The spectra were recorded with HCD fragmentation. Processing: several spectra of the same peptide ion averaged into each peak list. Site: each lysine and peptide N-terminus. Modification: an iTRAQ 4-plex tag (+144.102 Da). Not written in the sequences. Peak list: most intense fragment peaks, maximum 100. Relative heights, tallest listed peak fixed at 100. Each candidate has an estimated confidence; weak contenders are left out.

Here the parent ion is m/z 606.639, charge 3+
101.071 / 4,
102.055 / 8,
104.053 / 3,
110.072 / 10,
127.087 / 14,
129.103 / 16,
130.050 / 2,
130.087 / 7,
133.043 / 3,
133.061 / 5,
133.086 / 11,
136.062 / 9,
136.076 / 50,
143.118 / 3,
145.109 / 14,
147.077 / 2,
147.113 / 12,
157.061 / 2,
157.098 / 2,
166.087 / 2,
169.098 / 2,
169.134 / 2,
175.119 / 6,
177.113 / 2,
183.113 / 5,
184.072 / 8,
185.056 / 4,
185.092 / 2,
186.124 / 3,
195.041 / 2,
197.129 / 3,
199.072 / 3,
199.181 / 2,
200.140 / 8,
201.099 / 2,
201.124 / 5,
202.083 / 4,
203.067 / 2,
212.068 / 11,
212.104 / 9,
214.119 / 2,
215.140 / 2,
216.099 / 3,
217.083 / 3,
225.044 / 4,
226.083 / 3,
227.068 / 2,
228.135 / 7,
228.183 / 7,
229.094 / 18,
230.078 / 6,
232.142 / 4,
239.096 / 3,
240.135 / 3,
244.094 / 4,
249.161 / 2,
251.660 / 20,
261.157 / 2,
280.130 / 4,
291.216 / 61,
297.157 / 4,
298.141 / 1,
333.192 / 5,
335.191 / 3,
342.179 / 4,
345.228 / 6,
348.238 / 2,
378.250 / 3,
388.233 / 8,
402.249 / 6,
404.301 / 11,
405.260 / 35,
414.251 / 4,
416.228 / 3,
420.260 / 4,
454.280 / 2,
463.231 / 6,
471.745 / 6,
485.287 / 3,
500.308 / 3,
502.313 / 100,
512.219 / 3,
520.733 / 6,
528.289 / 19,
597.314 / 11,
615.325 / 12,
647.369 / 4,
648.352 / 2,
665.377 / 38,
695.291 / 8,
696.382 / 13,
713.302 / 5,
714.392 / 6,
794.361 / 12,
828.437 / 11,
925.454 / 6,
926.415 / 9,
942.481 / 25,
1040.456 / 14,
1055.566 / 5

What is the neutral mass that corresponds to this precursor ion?
1816.895 Da, the result of (m/z minus 1.00728) times 3.

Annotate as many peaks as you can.
136.076,immonium Y
145.109,tag ion
184.072,int NS-H2O
186.124,int VN-CO
200.140,int NI-CO
201.099,int NN-CO
202.083,int NS
212.104,int PN
214.119,int VN
228.135,int NI
229.094,int NN
232.142,b1
251.660,y3++
291.216,y1
333.192,y4++
342.179,int NNI
345.228,b2
388.233,y2-NH3
405.260,y2
414.251,b3-H3PO4
485.287,y3-NH3
502.313,y3
528.289,b4-H3PO4
615.325,b5-H3PO4
647.369,y4-H2O
648.352,y4-NH3
665.377,y4
695.291,b5-H2O
713.302,b5
714.392,b6-H3PO4
794.361,b6-H2O
828.437,b7-H3PO4
926.415,b7
942.481,b8-H3PO4
1040.456,b8
1055.566,b9-H3PO4

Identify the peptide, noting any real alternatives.
SIS[Phospho]NSVNNIYPNK
Confidence: almost certain, 98%
Other contenders: none

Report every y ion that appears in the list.
y1, y2, y3 and y4.

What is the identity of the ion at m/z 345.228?
The identity of the m/z 345.228 peak is b2: the first 2 residues (SI), charge 1+.

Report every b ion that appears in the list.
b1, b2, b5, b7 and b8.